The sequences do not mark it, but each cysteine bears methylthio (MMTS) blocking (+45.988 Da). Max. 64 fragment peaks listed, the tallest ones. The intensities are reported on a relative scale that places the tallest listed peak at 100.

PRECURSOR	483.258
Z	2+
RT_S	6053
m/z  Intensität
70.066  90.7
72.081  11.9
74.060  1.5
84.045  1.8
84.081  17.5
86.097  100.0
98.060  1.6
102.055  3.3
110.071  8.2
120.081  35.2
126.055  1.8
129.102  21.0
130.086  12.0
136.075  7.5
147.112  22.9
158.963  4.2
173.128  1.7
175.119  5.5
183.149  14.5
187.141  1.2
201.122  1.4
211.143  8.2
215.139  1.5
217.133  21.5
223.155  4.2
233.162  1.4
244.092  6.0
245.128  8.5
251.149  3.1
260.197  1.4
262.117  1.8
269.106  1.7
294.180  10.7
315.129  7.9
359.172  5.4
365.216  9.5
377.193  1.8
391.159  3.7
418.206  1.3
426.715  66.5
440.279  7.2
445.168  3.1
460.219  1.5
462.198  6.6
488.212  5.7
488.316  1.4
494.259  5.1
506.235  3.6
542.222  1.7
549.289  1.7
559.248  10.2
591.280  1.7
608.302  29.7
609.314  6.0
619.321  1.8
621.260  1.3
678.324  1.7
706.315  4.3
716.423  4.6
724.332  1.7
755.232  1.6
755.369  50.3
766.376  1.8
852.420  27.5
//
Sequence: LPFNEAFK, 0.99
Formula: C47H68N10O12 | Calculated monoisotopic mass: 964.5018 Da | Intensity explained: 86% | Bonds covered: 7 of 7 | Protein match: General negative regulator of transcription subunit 1 (CDC39, P25655) | Position in protein: 475-482 | Organism: Saccharomyces cerevisiae | Residues the ladder does not order: none
Peak identities: 70.066 [Imm-P] | 84.045 [Imm-E-H2O] | 84.081 [Imm-K-NH3] | 86.097 [Imm-L/I] | 102.055 [Imm-E] | 120.081 [Imm-F] | 129.102 [y1-H2O] | 130.086 [y1-NH3] | 147.112 [y1] | 183.149 [a2] | 211.143 [b2] | 217.133 [internal PF-CO] | 244.092 [internal NE] | 245.128 [internal PF] | 262.117 [internal FN] | 294.180 [y2] | 315.129 [internal NEA] | 359.172 [internal PFN] | 365.216 [y3] | 391.159 [internal FNE] | 418.206 [y7-NH3^2] | 426.715 [y7^2] | 462.198 [internal FNEA] | 488.212 [internal PFNE] | 494.259 [y4] | 559.248 [internal PFNEA] | 591.280 [y5-NH3] | 608.302 [y5] | 706.315 [internal PFNEAF] | 755.369 [y6] | 852.420 [y7]

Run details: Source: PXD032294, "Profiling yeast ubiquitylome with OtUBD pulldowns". Species sampled: Saccharomyces cerevisiae. The sample: material: whole cell lysate, affinity pulldown eluate; medium: YPD; time: mid-exponential phase. Digestion: trypsin. MS instrument: Q Exactive.